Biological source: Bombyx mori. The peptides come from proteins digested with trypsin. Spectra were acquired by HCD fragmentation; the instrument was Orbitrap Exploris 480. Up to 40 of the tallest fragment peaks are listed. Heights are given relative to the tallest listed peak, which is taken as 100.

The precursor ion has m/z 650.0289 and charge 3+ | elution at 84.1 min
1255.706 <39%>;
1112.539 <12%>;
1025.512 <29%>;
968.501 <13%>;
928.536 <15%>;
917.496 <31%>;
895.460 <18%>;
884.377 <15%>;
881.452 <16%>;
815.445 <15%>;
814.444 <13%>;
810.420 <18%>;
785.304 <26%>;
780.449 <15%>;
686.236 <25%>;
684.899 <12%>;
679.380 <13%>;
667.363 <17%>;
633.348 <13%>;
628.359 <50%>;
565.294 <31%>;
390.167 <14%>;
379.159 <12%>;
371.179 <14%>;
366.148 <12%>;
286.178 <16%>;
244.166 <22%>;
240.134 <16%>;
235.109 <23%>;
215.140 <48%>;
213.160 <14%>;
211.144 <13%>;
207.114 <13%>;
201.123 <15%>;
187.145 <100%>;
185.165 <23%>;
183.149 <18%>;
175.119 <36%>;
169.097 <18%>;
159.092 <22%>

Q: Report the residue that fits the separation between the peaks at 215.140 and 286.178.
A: The difference is 71.038, which corresponds to alanine (A), residue mass 71.037.

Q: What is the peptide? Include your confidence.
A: TLAYMLPAAVHIVHQQR
Certainty: 90%

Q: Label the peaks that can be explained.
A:
- 175.119: y1 +R
- 667.363: y5
- 780.449: y6 +I
- 1255.706: y11
- 628.359: y11++
- 684.899: y12++ +L
- 215.140: b2 +TL
- 286.178: b3 +A
- 814.444: b15-H2O++
- 187.145: a2
- 169.097: internal PA
- 183.149: internal LP-CO
- 185.165: internal IV-CO
- 207.114: internal AY-CO
- 211.144: internal LP
- 213.160: internal IV
- 235.109: internal AY
- 240.134: internal PAA
- 366.148: internal AYM

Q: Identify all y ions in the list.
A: y1, y5, y6, y11 and y12.

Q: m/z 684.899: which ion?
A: What appears at m/z 684.899 is y12++, namely the last 12 residues (LPAAVHIVHQQR), charge 2+.